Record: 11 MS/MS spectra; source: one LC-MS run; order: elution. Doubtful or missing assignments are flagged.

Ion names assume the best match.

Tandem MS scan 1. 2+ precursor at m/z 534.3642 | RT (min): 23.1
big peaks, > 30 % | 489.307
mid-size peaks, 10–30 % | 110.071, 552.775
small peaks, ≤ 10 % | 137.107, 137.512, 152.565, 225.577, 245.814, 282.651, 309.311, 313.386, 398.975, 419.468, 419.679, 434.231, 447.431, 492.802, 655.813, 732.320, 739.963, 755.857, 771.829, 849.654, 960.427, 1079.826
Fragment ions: none made
Top candidate: no peptide assigned
Precursor neutral mass: 1066.714 Da

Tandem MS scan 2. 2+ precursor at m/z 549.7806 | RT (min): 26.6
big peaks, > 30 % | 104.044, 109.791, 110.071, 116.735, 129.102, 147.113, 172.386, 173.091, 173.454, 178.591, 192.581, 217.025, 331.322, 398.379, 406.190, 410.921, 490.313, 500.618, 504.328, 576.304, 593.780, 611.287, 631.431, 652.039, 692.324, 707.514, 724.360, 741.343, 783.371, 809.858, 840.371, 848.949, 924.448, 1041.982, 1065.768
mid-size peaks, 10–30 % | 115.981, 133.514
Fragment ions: none made
Top candidate: unidentified
Precursor neutral mass: 1097.547 Da

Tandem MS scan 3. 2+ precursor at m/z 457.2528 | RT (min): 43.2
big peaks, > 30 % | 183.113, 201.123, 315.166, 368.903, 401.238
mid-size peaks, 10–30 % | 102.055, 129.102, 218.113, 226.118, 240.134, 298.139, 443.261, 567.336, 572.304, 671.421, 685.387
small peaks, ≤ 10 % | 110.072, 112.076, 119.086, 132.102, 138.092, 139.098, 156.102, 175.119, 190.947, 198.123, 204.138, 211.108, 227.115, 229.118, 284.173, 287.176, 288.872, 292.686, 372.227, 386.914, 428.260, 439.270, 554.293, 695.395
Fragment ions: 218.113: y(2), 315.166: y(3), 443.261: y(4), 572.304: y(5), 685.387: y(6), 229.118: b(2), 298.139: y(3)-NH3, 554.293: y(5)-H2O, 211.108: b(2)-H2O, 102.055: a(1), 201.123: a(2), 198.123: internal PQ-CO, 226.118: internal PQ
Top candidate: EVIEKPQA (fairly high)
Precursor neutral mass: 912.491 Da
Residues the ladder does not order: E1-V2, Q7-A8

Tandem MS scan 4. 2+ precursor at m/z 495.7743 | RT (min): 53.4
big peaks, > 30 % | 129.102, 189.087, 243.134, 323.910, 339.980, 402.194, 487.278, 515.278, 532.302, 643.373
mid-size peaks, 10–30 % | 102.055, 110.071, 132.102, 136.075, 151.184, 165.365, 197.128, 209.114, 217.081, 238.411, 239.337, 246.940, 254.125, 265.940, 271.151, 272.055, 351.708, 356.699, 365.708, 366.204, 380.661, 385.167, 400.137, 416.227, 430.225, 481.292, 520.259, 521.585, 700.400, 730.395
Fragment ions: 132.102: y(1), 271.151: b(2), 402.194: b(3), 515.278: b(4), 643.373: b(5), 730.395: b(6), 365.708: b(6)(2+), 430.225: b(7)(2+), 243.134: y(2)-H2O, 254.125: b(2)-NH3, 385.167: b(3)-NH3, 356.699: b(6)-H2O(2+), 487.278: a(4), 102.055: Imm-E
Top candidate: NRMIKSEL (fairly high)
Precursor neutral mass: 989.534 Da
Residues the ladder does not order: N1-R2

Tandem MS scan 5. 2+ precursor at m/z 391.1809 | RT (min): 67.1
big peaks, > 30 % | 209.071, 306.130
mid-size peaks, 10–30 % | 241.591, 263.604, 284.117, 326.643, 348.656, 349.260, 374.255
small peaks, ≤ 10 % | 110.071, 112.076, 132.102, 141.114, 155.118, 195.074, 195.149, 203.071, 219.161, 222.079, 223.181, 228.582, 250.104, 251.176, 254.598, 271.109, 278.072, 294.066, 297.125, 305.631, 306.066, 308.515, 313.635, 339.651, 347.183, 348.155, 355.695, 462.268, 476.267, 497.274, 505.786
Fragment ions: none made
Top candidate: no peptide assigned
Precursor neutral mass: 780.347 Da

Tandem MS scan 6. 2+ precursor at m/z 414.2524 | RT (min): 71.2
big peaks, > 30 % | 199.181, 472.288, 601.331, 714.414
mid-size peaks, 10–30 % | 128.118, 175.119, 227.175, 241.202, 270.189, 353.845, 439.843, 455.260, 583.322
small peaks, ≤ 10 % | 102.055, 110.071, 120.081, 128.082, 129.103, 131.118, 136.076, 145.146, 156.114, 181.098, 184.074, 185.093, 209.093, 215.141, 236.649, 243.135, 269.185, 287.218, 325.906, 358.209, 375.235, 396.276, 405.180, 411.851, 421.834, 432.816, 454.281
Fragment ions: none made
Top candidate: no confident match
Precursor neutral mass: 826.490 Da

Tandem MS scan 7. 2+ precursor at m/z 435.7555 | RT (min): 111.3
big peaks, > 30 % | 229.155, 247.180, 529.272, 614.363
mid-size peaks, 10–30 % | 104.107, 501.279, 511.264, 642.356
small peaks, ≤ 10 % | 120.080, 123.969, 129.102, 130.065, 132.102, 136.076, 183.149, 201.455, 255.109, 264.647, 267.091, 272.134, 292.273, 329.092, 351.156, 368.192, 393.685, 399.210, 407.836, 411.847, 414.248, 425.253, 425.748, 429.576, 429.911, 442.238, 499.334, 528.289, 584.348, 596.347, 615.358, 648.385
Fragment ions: 132.102: y(1), 229.155: y(2), 272.134: b(2), 442.238: b(4), 529.272: b(5), 642.356: b(6), 255.109: b(2)-NH3, 368.192: b(3)-NH3, 511.264: b(5)-H2O, 414.248: a(4), 501.279: a(5), 614.363: a(6)
Top candidate: DRLGSIPL (fairly high)
Precursor neutral mass: 869.496 Da
Residues the ladder does not order: D1-R2, L3-G4

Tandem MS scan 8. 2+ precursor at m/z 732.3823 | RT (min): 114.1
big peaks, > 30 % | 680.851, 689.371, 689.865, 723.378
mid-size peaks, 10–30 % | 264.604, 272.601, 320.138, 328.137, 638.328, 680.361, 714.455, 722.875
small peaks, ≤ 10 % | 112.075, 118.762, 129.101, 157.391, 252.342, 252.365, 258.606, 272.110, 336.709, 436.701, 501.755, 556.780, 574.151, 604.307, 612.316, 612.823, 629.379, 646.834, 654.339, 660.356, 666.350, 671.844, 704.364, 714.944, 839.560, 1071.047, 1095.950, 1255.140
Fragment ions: none made
Top candidate: no confident match
Precursor neutral mass: 1462.750 Da

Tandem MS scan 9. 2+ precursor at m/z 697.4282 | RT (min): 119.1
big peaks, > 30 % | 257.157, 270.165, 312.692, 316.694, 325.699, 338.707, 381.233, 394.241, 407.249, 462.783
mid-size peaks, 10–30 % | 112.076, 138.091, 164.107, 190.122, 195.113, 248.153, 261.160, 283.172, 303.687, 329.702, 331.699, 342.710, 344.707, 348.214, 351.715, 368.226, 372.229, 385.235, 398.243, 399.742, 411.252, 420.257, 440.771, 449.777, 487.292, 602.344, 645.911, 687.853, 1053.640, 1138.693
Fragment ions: none made
Top candidate: none found
Precursor neutral mass: 1392.842 Da

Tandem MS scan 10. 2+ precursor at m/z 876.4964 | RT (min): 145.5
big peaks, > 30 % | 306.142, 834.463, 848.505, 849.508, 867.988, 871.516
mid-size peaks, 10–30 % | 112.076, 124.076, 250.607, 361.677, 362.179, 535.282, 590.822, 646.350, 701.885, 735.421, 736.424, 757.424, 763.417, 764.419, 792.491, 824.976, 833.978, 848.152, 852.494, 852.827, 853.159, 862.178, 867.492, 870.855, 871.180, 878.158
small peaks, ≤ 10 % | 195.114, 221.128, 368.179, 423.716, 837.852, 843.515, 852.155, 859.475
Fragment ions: none made
Top candidate: none found
Precursor neutral mass: 1750.978 Da

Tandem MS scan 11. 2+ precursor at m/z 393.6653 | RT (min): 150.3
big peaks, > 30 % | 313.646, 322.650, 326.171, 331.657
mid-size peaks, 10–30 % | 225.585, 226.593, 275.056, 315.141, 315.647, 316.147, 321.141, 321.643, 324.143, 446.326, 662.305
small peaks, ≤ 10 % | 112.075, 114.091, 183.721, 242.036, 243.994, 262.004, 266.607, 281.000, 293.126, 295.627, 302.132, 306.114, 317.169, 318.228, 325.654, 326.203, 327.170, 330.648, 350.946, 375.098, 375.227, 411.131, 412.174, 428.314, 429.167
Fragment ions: none made
Top candidate: unknown
Precursor neutral mass: 785.316 Da

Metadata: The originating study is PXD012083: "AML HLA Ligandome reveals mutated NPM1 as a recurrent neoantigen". The sample originates from Homo sapiens. The peptides went into the measurement without being digested by a protease. The spectra were recorded with HCD fragmentation.